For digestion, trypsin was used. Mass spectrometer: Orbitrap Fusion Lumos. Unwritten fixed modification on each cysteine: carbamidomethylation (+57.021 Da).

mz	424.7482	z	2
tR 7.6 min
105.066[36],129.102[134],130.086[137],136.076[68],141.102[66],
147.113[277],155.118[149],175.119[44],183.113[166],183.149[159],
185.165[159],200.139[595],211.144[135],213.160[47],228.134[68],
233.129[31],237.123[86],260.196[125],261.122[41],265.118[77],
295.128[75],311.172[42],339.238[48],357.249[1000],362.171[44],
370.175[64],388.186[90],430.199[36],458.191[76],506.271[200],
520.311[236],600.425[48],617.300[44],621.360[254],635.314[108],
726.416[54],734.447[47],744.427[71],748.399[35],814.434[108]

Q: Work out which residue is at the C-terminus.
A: Residue: lysine (K).

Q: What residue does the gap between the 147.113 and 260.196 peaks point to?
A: That is a gap of 113.083, so it matches leucine or isoleucine (L/I) (residue mass 113.084).

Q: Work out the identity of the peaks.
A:
147.113,y1
260.196,y2
357.249,y3
520.311,y4
621.360,y5
734.447,y6
228.134,b2
129.102,y1-H2O
130.086,y1-NH3
339.238,y3-H2O
311.172,b3-H2O
200.139,a2
183.149,internal PL-CO
211.144,internal PL
233.129,internal YP-CO
237.123,internal TY-CO
261.122,internal YP
265.118,internal TY
362.171,internal TYP
136.076,imm(Y)

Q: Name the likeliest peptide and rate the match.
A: NLTYPLK
Probability: 99%
Alternative assignments: n/a